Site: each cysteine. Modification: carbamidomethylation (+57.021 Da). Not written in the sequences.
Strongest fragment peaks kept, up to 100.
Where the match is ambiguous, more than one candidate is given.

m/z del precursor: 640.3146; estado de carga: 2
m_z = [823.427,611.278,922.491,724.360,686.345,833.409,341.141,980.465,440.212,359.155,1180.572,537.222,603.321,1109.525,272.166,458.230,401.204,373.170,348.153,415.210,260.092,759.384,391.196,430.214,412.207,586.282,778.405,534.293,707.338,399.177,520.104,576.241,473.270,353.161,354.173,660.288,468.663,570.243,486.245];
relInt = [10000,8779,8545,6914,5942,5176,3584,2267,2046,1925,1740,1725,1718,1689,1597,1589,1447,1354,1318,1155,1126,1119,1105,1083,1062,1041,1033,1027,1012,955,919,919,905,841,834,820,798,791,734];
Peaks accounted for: y2 +PR = 272.166 | y3 +E = 401.204 | y5 +GK[Succinyl] = 686.345 | y6 +F = 833.409 | y7 +F = 980.465 | y8 +E = 1109.525 | y9 +A = 1180.572 | b7++ = 440.212 | internal AEF = 348.153
Plausible peptides:
1. VAEFFGK[Succinyl]EPR	0.90
Mods: succinylation on K7 | Formula: C59H86N14O18 | Theoretical neutral mass: 1278.6245 Da | Explained intensity: 26% | Observed mass: 1278.615 Da | Stretches of unproven order: G6-K7, P9-R10

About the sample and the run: Cleaved with trypsin.